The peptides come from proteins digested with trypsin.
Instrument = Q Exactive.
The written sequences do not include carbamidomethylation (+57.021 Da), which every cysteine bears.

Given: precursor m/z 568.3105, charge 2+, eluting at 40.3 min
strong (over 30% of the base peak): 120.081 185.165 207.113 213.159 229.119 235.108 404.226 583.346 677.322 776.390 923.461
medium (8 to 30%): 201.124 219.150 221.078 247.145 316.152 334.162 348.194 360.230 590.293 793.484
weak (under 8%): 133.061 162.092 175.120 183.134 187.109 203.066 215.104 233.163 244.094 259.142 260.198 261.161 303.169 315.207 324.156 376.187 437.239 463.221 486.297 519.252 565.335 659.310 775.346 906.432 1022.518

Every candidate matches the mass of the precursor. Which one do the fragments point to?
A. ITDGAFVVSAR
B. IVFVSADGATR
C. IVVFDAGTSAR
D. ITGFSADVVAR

B; IVFVSADGATR. b and y ions with a match: 2 for A, 10 for B, 5 for C and 2 for D.

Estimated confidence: 0.99
Interpreted peaks: 175.12 [y1], 404.23 [y4], 519.25 [y5], 590.29 [y6], 677.32 [y7], 776.39 [y8], 923.46 [y9], 1022.52 [y10], 213.16 [b2], 360.23 [b3], 259.14 [y2-NH3], 659.31 [y7-H2O], 906.43 [y9-NH3], 185.17 [a2], 187.11 [internal-VS], 219.15 [internal-VF-CO], 244.09 [internal-ADG], 247.15 [internal-VF], 120.08 [immonium F]